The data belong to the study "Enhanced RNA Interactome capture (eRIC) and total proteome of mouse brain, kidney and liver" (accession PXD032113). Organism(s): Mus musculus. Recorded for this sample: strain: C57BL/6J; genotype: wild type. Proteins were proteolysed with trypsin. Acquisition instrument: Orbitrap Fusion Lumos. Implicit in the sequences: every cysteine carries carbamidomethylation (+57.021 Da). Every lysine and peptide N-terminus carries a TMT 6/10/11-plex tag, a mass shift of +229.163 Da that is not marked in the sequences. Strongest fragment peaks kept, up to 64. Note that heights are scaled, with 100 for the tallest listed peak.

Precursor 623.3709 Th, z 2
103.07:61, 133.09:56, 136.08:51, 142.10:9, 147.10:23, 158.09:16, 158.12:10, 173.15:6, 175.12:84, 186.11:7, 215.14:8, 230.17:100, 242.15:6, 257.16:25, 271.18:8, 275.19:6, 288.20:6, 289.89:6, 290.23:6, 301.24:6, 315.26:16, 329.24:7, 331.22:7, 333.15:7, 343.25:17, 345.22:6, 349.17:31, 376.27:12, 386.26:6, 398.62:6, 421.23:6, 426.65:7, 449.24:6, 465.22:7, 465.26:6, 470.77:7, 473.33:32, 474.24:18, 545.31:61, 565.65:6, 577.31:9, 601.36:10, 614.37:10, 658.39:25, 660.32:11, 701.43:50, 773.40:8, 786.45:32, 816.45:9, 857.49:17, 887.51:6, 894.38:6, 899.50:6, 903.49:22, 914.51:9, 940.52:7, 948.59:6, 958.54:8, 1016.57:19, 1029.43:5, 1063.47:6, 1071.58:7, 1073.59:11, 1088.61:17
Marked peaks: y1-NH3 at 158.09, y1 at 175.12, tag ion at 230.17, y2-NH3 at 271.18, y2 at 288.20, a1 at 315.26, b1 at 343.25, b3 at 545.31, precursor-H2O^2 at 614.37, b4 at 658.39, y6 at 701.43, b5 at 786.45, y7 at 816.45, b6 at 857.49, y8 at 903.49, b7-H2O at 940.52, b7 at 958.54
Candidate: LSDLQATLR - firm
Modifications: only the fixed ones; Chemical formula: C51[13C]4H97N14[15N]O17; Theoretical neutral mass: 1244.7291 Da; Precursor mass error: -1.5 ppm; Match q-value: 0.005; Protein: NCK-interacting protein with SH3 domain (Nckipsd, Q9ESJ4); Organism: Mus musculus